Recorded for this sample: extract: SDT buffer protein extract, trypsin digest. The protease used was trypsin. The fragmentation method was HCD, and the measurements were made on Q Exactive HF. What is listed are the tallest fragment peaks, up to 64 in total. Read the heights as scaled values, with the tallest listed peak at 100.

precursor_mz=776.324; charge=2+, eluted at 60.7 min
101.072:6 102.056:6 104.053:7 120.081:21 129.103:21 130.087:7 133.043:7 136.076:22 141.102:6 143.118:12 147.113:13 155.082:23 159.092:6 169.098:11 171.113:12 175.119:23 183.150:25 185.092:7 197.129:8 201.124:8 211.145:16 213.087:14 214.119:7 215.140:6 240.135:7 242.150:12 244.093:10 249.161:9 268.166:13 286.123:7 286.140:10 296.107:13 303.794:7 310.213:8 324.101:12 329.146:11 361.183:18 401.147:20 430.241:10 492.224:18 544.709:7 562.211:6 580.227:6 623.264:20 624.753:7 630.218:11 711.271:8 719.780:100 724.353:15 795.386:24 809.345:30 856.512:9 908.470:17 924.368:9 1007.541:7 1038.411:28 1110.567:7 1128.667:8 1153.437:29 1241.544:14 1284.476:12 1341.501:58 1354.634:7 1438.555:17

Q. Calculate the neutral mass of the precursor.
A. The neutral mass is 1550.633 Da, from (m/z − 1.00728) × 2.

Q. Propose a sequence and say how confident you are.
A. LPGMDNDWMMGER, 99%

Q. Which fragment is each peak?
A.
- 175.12: y1 +R
- 361.18: y3 +GE
- 492.22: y4 +M
- 623.26: y5 +M
- 809.35: y6 +W
- 924.37: y7 +D
- 1038.41: y8 +N
- 1153.44: y9 +D
- 1284.48: y10 +M
- 1341.50: y11 +G
- 1438.56: y12 +P
- 719.78: y12 2+
- 211.15: b2 +LP
- 268.17: b3 +G
- 711.27: y12-NH3 2+
- 183.15: a2
- 155.08: internal-PG
- 286.12: internal-PGM
- 401.15: internal-PGMD
- 630.22: internal-PGMDND
- 102.06: imm(E)
- 104.05: imm(M)
- 159.09: imm(W)

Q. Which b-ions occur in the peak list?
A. b2 and b3.

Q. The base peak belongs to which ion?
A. m/z 719.780 represents y12 2+, namely the last 12 residues (PGMDNDWMMGER), charge 2+.

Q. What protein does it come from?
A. Endophilin-B1-like isoform X1 (LOC116304926, A0A6P8IU63, Actinia tenebrosa), residues 353 to 365.

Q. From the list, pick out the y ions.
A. y1, y3, y4, y5, y6, y7, y8, y9, y10, y11 and y12.